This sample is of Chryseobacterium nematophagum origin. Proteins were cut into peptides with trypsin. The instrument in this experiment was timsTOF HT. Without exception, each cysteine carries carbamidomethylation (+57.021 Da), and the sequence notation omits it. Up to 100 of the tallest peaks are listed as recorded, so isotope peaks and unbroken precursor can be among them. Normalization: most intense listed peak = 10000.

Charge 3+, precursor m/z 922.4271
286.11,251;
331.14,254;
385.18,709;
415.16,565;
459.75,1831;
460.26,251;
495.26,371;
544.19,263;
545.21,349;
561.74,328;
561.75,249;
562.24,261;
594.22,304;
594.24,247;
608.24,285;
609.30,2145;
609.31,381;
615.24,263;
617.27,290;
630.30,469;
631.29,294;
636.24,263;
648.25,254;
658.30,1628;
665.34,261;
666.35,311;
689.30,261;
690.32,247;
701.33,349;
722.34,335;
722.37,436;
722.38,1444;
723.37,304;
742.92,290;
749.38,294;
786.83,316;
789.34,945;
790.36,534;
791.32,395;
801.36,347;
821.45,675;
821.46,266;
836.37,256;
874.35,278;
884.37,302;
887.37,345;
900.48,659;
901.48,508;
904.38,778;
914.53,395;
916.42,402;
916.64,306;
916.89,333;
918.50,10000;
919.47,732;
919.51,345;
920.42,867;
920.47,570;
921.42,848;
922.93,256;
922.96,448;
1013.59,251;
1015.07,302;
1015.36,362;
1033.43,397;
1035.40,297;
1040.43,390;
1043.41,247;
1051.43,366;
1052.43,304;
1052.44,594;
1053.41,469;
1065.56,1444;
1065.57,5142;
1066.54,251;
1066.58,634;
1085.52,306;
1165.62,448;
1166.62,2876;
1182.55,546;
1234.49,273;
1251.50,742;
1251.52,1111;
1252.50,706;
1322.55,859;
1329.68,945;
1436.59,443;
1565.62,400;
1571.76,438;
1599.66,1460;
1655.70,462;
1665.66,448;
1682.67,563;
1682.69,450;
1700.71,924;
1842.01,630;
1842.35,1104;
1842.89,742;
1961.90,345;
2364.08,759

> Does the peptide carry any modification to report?
No, none to report.

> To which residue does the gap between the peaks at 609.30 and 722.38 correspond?
Subtraction gives 113.08, which matches the residue mass of leucine or isoleucine (L/I) (113.08).

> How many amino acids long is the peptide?
It has 24 residues.

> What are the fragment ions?
385.18 = b4, 459.75 = y8^2+, 460.26 = y8^2+ M+1, 495.26 = y4, 545.21 = b5, 609.30 = y5, 630.30 = a6, 658.30 = b6, 665.34 = y11^2+, 722.37 = y12^2+, 722.38 = y6, 749.38 = y13-NH3^2+, 789.34 = b7, 821.45 = y7, 900.48 = y8-H2O, 901.48 = y8-H2O M+1, 904.38 = b8, 916.42 = precursor-H2O^3+, 918.50 = y8, 919.51 = y8 M+1, 1033.43 = b9-H2O, 1051.43 = b9, 1052.43 = b9 M+1, 1065.57 = y9, 1066.58 = y9 M+1, 1166.62 = y10, 1182.55 = y20-NH3^2+, 1234.49 = b11-NH3, 1251.52 = b11, 1322.55 = b12, 1329.68 = y11, 1436.59 = b13, 1599.66 = b14, 1682.69 = b15-H2O, 1700.71 = b15, 2364.08 = y20-NH3

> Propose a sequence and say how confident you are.
NNGVCIMDFAEANYTFPVINSNFK 99%

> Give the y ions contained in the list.
y4, y5, y6, y7, y8, y9, y10, y11 and y12.